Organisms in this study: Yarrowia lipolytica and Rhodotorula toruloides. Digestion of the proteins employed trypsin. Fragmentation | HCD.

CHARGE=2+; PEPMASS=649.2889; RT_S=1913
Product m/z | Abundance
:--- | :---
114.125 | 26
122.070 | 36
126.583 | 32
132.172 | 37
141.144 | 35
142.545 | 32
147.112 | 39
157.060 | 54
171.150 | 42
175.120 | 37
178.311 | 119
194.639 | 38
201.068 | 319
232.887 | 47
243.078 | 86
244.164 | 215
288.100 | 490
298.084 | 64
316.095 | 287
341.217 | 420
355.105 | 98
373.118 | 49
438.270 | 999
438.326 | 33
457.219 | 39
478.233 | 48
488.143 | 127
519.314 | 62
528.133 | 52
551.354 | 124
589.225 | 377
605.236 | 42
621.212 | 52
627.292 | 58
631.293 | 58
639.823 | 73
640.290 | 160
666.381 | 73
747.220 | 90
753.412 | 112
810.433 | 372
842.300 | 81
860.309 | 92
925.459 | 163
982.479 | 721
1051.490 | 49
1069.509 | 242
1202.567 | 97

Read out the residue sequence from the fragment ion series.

The 2+ precursor at m/z 649.2889 corresponds to a neutral mass of 1296.563 Da.

y ions: C-terminus first, starting mass water plus a proton (19.018):
y1 147.112: +128.094 = K
y2 244.164: +97.052 = P
y3 341.217: +97.053 = P
y4 438.270: +97.053 = P
y5 551.354: +113.084 = L/I
y6 666.381: +115.027 = D
y7 753.412: +87.031 = S
y8 810.433: +57.021 = G
y9 925.459: +115.026 = D
y10 982.479: +57.020 = G
y11 1069.509: +87.030 = S
From: last y ion; to: whole peptide (MH+); difference: 228.06 = C(+125.05)

The b-ion series, read from the N-terminus, with a start of 1.007 (one proton):
b2 316.095: +315.088 = tentatively C(+125.05) + S, order unknown
b3 373.118: +57.023 = G
b4 488.143: +115.025 = D
b ion 747.220: +259.077 = residues left unassigned
b ion 860.309: +113.089 = L/I

The matching sequence is C[Nethylmaleimide]SGDGSDLPPPK, which has a calculated mass of 1296.566 Da. The masses do not tell L from I, so that choice is not read from the ladders.

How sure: confident, 99%
What each peak is:
mz,ion
147.112,y1
201.068,a1
244.164,y2
288.100,a2
298.084,b2-18
316.095,b2
341.217,y3
355.105,b3-18
373.118,b3
438.270,y4
488.143,b4
551.354,y5
640.290,precursor-18(2+)
666.381,y6
747.220,b7
753.412,y7
810.433,y8
842.300,b8-18
860.309,b8
925.459,y9
982.479,y10
1069.509,y11